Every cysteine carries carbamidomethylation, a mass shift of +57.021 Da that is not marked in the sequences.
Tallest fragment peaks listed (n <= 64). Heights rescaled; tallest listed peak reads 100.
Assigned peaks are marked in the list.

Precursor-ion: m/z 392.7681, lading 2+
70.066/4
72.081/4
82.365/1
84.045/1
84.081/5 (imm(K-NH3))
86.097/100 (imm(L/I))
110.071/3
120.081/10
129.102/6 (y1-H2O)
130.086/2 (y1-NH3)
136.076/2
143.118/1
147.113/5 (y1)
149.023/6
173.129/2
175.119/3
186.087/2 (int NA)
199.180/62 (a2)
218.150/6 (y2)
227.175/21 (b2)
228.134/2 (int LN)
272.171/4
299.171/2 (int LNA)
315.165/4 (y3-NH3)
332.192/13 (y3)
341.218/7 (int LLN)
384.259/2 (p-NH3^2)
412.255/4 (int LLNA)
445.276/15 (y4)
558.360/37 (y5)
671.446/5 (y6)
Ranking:
1. LLLLNAK: confident, 99%
Chemical formula: C37H69N9O9
Monoisotopic mass: 783.5218 Da
Precursor error: -0.2 ppm
Share of listed intensity explained: 88%
Cleavages seen: 6 of 6
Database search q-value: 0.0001
Protein's organism: Nasonia vitripennis
Residues the ladder does not order: none

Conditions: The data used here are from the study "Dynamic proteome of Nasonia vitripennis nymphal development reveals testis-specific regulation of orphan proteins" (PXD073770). The specimen is from Nasonia vitripennis. Proteins were digested with trypsin. The instrument was Q Exactive HF.